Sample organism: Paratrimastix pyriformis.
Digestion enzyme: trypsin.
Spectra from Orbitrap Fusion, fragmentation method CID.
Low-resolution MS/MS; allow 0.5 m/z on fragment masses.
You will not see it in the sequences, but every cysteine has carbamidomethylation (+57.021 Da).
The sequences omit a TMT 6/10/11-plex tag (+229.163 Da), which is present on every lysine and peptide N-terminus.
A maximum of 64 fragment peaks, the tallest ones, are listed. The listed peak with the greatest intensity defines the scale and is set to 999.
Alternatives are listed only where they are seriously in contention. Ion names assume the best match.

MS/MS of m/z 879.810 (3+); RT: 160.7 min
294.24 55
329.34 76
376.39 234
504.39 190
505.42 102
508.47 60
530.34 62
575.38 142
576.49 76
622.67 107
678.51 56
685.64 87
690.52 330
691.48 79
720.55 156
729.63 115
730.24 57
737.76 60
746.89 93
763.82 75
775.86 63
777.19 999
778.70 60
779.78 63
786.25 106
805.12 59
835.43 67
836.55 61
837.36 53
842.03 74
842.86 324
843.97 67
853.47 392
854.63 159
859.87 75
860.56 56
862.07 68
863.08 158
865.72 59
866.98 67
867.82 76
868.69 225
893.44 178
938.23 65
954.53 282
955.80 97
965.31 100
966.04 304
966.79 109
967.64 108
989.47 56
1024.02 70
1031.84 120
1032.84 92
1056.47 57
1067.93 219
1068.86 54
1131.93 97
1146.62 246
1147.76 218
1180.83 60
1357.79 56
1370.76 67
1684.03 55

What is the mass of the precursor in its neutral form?
(m/z − 1.00728) × 3 = 2636.408 Da.

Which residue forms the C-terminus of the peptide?
Lysine (K).

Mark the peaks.
329.34 b1
376.39 y1
504.39 y2
575.38 y3
622.67 b9^2
690.52 y4
691.48 y4 13C
720.55 b11-H2O^2
729.63 b11^2
746.89 y11^2
777.19 b12-H2O^2
786.25 b12^2
835.43 y5-H2O
842.86 b13^2
853.47 y5
854.63 y5 13C
860.56 y13^2
893.44 b14^2
954.53 y6
1031.84 b16^2 or b7
1067.93 b17^2 or y7
1131.93 b18^2
1146.62 b8
1147.76 b8 13C
1180.83 y8
1684.03 b13

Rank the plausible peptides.
VPM(+15.99)TEDLDPLTLLTYDAQK
Confidence: 0.99

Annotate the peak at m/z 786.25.
At m/z 786.25: b12^2, corresponding to the first 12 residues (VPMTEDLDPLTL), charge 2+.

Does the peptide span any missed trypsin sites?
No site was missed.